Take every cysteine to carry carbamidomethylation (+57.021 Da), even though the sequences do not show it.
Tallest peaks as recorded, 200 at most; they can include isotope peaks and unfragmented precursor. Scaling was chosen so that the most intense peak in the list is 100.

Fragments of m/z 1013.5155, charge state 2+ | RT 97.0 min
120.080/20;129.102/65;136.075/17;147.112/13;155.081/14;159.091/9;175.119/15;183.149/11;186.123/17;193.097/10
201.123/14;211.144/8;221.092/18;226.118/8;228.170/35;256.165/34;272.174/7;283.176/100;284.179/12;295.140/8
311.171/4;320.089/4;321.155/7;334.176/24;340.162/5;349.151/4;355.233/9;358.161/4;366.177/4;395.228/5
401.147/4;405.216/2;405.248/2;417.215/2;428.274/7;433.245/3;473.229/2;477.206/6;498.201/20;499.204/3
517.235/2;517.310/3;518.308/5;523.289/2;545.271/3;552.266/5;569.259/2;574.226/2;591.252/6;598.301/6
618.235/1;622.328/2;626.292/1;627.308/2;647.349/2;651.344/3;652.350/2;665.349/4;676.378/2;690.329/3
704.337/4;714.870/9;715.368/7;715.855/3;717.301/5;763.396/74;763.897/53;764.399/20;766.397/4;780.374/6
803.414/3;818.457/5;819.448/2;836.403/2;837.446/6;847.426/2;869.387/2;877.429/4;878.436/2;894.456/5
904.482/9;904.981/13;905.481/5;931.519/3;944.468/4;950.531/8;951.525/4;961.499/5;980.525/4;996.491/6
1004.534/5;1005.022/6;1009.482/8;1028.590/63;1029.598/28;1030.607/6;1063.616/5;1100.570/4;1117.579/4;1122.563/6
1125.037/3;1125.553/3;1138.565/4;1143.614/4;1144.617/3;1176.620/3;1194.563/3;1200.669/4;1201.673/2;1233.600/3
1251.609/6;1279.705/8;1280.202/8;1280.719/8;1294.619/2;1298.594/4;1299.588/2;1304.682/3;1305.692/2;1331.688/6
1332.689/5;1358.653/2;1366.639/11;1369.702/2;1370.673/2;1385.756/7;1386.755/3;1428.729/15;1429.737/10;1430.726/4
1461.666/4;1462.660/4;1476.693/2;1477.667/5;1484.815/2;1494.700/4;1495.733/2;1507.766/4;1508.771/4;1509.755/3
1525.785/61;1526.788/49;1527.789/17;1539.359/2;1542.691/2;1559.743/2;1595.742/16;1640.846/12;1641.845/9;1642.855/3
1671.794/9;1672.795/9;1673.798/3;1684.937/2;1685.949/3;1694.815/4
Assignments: 175.12 is y1 | 283.18 is PGK internal | 284.18 is PGK internal 13C | 401.15 is PGMD internal | 498.20 is PPGMD internal | 499.20 is PPGMD internal 13C | 517.31 is y5 | 598.30 is b6 | 714.87 is y14^2 | 715.37 is y14^2 13C | 763.40 is y15^2 | 763.90 is y15^2 13C | 764.40 is y15^2 13C2 | 818.46 is y8 | 904.48 is y18^2 | 904.98 is y18^2 13C | 905.48 is y18^2 13C2 | 1028.59 is y10 | 1029.60 is y10 13C | 1030.61 is y10 13C2 | 1143.61 is y11 | 1144.62 is y11 13C | 1331.69 is y13 | 1332.69 is y13 13C | 1428.73 is y14 | 1429.74 is y14 13C | 1507.77 is y15-18 | 1508.77 is y15-17 | 1525.79 is y15 | 1526.79 is y15 13C | 1527.79 is y15 13C2
Peptide: SMPGKPPGMDPIGIMASALR
Match confidence: 90%
Also possible: nothing close
Theoretical neutral mass: 2025.0210 Da | Mass error: -2.2 ppm | Explained intensity: 45% | Bonds covered: 9 of 19 | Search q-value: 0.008 | Residues whose order the peaks leave open: S1-M2, P3-K5, G8-M9, P11-I12, G13-M15, A16-L19

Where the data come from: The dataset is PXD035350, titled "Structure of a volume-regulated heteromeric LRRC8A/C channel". The study's record names Homo sapiens and Mus musculus. Proteins were proteolysed with trypsin. Spectra from Orbitrap Exploris 480.